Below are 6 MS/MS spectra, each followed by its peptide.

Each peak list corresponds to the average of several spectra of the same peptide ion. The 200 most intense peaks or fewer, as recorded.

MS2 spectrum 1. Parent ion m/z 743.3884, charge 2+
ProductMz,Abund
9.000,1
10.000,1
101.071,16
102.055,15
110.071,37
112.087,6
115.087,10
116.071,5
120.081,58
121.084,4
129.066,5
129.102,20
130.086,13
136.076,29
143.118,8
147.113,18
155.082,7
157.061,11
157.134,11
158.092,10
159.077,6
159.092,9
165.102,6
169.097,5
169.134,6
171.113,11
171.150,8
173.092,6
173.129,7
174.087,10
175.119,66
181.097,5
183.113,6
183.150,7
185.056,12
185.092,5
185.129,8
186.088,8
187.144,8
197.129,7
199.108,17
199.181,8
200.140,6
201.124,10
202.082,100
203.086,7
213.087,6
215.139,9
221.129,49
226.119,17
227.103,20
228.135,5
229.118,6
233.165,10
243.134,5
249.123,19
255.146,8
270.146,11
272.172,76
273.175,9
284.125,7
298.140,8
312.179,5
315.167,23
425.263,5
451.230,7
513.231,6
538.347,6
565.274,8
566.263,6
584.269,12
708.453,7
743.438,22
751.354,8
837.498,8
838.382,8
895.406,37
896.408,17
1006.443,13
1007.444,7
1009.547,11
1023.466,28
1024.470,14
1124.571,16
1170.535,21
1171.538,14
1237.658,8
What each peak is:
  102.055 imm. E
  110.071 imm. H
  112.087 imm. R-NH3
  120.081 imm. F
  121.084 imm. F+i
  158.092 y1-NH3
  175.119 y1
  221.129 a2
  249.123 b2
  312.179 y2
  425.263 y3
  538.347 y4
  708.453 y6
  837.498 y7
  1009.547 y9
  1124.571 y10
  1237.658 y11
What it could be:
1. TFIDGDEGILLHR (99%)
Share of listed intensity explained: 27% | Bonds covered: 9 of 12 | Protein's organism: Escherichia coli

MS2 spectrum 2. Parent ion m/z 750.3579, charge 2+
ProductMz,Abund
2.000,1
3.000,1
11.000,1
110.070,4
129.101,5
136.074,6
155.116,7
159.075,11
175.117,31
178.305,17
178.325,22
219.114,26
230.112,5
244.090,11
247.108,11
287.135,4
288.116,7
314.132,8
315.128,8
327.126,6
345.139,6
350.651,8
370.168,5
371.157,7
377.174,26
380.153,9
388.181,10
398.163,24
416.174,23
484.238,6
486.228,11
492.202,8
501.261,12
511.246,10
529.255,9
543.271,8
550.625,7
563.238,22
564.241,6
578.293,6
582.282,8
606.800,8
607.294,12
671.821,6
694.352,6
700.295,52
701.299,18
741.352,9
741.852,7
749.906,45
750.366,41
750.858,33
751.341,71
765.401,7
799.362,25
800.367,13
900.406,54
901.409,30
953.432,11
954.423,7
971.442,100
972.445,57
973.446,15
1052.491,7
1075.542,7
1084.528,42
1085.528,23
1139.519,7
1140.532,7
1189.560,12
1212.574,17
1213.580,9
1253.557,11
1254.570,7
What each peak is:
  110.070 imm. H
  159.075 b2
  175.117 y1
  244.090 internal GEG
  288.116 b3
  315.128 internal GEGA
  327.126 b4-H2O
  345.139 b4
  377.174 y3
  388.181 a5
  398.163 b5-H2O
  416.174 b5
  486.228 y9^2
  492.202 y4
  501.261 a6
  511.246 b6-H2O
  529.255 b6
  563.238 y5
  564.241 y5+i
  578.293 y11^2
  582.282 b7-H2O
  606.800 y12^2
  607.294 y12^2+i
  700.295 y6
  701.299 y6+i
  741.352 parent-H2O^2
  741.852 parent-H2O^2+i
  799.362 y7
  800.367 y7+i
  900.406 y8
  901.409 y8+i
  953.432 y9-H2O
  954.423 y9-NH3
  971.442 y9
  972.445 y9+i
  973.446 y9+2i
  1084.528 y10
  1085.528 y10+i
  1212.574 y12
  1213.580 y12+i
What it could be:
1. TGEGAIATVHADSDR (99%)
Share of listed intensity explained: 64% | Bonds covered: 12 of 14 | Protein's organism: Escherichia coli

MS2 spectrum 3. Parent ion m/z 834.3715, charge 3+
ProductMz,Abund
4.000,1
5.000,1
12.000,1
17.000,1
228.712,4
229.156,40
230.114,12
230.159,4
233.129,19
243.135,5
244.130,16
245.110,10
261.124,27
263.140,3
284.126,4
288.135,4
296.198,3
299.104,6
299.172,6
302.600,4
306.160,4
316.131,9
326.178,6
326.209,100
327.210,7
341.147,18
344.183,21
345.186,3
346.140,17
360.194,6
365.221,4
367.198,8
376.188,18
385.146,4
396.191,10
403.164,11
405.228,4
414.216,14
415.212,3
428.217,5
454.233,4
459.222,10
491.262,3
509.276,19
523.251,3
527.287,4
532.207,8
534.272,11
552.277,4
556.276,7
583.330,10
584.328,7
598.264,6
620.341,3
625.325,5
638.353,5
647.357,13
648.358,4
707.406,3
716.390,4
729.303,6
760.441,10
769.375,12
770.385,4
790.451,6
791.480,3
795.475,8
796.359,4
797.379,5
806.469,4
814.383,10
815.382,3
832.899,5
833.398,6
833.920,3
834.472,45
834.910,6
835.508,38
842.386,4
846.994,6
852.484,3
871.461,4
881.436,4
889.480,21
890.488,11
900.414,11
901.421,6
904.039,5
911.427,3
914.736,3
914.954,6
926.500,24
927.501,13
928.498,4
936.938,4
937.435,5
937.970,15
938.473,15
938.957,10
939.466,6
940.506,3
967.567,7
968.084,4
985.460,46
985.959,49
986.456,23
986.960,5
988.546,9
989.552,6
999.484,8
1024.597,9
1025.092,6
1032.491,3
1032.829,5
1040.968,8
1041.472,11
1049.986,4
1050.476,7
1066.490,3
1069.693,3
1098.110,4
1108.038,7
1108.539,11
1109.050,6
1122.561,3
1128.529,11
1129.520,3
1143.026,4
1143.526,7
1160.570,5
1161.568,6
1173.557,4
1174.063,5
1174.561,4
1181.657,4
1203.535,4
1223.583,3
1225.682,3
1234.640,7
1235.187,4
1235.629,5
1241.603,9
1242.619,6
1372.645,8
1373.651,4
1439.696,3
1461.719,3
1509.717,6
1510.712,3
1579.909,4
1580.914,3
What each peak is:
  367.198 y3
  376.188 y7-H2O^2
  385.146 b3-H2O
  403.164 b3
  532.207 b4
  769.375 y7
  770.385 y7+i
  900.414 y8
  901.421 y8+i
  936.938 y16^2
  937.435 y16^2+i
  985.460 y17^2
  985.959 y17^2+i
  986.456 y17^2+2i
  986.960 y17^2+3i
  999.484 y9
  1040.968 y18-H2O^2
  1041.472 y18-H2O^2+i
  1049.986 y18^2
  1050.476 y18^2+i
  1128.529 y10
  1129.520 y10+i
  1143.026 y19^2
  1143.526 y19^2+i
  1223.583 y11-H2O
  1241.603 y11
  1242.619 y11+i
  1372.645 y12
  1373.651 y12+i
  1509.717 y13
  1510.712 y13+i
What it could be:
1. TDWEPYAEHMLEVMSSIDGYK (99%)
Share of listed intensity explained: 24% | Bonds covered: 12 of 20 | Protein's organism: Escherichia coli

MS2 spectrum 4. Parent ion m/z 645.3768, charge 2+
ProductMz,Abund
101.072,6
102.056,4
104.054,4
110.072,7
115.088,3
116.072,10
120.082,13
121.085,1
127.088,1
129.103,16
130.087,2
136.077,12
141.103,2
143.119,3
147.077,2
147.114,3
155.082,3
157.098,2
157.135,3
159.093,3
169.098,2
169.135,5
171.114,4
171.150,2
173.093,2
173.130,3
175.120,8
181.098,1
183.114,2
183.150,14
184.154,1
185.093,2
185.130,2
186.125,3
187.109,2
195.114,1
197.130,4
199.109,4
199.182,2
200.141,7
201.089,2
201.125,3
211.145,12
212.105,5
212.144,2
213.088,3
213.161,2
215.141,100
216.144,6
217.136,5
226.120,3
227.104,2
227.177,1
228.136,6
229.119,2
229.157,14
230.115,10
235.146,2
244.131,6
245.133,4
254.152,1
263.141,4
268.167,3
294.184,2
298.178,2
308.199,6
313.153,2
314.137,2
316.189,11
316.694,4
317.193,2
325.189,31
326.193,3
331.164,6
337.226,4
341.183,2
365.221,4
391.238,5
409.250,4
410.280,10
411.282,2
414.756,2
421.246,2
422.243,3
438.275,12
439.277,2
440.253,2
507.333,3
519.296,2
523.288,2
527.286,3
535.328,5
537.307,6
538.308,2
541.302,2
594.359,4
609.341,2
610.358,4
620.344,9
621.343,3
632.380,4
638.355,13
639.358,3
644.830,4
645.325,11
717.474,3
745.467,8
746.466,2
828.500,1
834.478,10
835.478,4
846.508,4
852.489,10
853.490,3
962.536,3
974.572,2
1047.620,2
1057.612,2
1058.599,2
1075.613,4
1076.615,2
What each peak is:
  120.082 imm. F
  121.085 imm. F+i
  129.103 y1-H2O
  130.087 y1-NH3
  147.114 y1
  197.130 b2-H2O
  215.141 b2
  216.144 b2+i
  268.167 internal PVA
  294.184 y2
  313.153 internal SDK-H2O
  331.164 internal SDK
  341.183 internal DKP
  365.221 y3
  440.253 internal DKPV
  535.328 y5
  632.380 y6
  962.536 y9
  1057.612 y10-H2O
  1058.599 y10-NH3
  1075.613 y10
  1076.615 y10+i
What it could be:
1. TLLSDKPVAAFK (99%)
Share of listed intensity explained: 29% | Bonds covered: 7 of 11 | Protein's organism: Escherichia coli

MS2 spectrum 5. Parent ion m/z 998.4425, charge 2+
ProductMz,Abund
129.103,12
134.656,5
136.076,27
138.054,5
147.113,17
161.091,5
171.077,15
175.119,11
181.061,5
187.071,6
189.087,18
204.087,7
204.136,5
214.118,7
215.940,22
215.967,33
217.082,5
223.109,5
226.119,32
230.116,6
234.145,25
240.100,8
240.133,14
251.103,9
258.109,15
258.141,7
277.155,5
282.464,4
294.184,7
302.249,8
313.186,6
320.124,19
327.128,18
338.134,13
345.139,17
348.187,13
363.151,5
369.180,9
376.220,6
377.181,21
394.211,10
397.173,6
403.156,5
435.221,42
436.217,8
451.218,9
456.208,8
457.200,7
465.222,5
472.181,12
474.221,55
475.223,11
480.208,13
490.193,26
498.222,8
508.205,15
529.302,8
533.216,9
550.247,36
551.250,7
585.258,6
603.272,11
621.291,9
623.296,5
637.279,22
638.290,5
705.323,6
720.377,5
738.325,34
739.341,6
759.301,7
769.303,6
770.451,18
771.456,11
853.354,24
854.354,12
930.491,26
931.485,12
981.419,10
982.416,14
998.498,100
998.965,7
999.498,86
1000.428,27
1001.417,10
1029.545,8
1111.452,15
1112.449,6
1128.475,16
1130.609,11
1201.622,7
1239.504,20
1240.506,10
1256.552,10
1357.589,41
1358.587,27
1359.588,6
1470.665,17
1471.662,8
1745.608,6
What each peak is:
  129.103 y1-H2O
  136.076 imm. Y
  147.113 y1
  161.091 a2
  171.077 b2-H2O
  189.087 b2
  217.082 internal DT
  223.109 internal SY-CO
  230.116 internal TQ
  234.145 y2
  251.103 internal SY
  258.109 b3-H2O
  277.155 internal YL
  320.124 internal SSY-H2O
  338.134 internal SSY
  345.139 b4-H2O
  348.187 y3
  363.151 b4
  435.221 y4
  436.217 y4+i
  451.218 internal SSYL
  508.205 b5-H2O
  533.216 y5-NH3
  550.247 y5
  551.250 y5+i
  621.291 b6-H2O
  637.279 y6
  638.290 y6+i
  738.325 y7
  739.341 y7+i
  853.354 y8
  854.354 y8+i
  982.416 y9-H2O
  1000.428 y9
  1001.417 y9+i
  1111.452 y10-NH3
  1112.449 y10-NH3+i
  1128.475 y10
  1239.504 y11-NH3
  1240.506 y11-NH3+i
  1256.552 y11
  1357.589 y12
  1358.587 y12+i
  1359.588 y12+2i
  1470.665 y13
  1471.662 y13+i
What it could be:
1. STSSYLTQQFDTSN[Deamidated]SNSK (85%)
2. STSSYLTQQFDTSNSN[Deamidated]SK (10%)
Same sequence; the site is what is uncertain.
Share of listed intensity explained: 48% | Bonds covered: 15 of 17

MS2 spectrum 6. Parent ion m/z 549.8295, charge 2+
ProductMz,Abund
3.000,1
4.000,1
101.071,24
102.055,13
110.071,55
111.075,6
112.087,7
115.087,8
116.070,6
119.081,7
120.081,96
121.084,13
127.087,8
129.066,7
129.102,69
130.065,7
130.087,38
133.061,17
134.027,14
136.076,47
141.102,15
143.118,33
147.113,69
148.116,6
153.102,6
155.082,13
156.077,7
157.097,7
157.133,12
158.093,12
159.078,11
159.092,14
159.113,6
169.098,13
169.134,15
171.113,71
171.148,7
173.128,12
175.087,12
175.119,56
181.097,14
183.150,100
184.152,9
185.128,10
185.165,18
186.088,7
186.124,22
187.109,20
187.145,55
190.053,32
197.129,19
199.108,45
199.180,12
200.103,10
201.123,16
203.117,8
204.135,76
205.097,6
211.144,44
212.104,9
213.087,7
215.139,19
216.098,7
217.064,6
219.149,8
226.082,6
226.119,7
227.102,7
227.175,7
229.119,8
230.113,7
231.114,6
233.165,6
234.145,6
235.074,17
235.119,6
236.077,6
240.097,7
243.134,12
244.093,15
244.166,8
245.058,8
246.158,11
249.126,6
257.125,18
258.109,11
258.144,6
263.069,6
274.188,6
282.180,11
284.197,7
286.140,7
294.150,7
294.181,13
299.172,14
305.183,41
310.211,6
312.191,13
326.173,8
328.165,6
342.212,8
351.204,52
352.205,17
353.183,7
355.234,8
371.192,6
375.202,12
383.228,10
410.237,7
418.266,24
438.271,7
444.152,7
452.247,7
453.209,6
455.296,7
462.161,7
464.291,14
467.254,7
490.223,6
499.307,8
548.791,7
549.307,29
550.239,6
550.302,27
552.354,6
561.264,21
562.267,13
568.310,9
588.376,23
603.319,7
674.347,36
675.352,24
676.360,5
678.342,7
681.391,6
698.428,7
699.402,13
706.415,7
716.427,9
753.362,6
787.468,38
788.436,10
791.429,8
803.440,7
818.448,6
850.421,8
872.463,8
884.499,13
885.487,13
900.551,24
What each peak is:
  101.071 imm. Q
  129.102 y1-H2O
  130.087 y1-NH3
  147.113 y1
  148.116 y1+i
  171.113 a2
  181.097 b2-H2O
  186.124 y2-H2O
  187.109 y2-NH3
  199.108 b2
  204.135 y2
  257.125 internal AQG
  282.180 internal PLA
  284.197 a3
  294.181 b3-H2O
  299.172 internal QGL
  305.183 y3
  312.191 b3
  355.234 a4
  383.228 b4
  410.237 internal PLAQ
  418.266 y4
  467.254 internal PLAQG
  499.307 y10^2
  568.310 b6
  588.376 y6
  681.391 b7
  699.402 y7-NH3
  716.427 y7
  787.468 y8
  900.551 y9
What it could be:
1. TPLAQGLLTGK (99%)
Share of listed intensity explained: 32% | Bonds covered: 10 of 10 | Protein's organism: Escherichia coli

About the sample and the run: Sample source (organism): Escherichia coli. Fragmentation = HCD.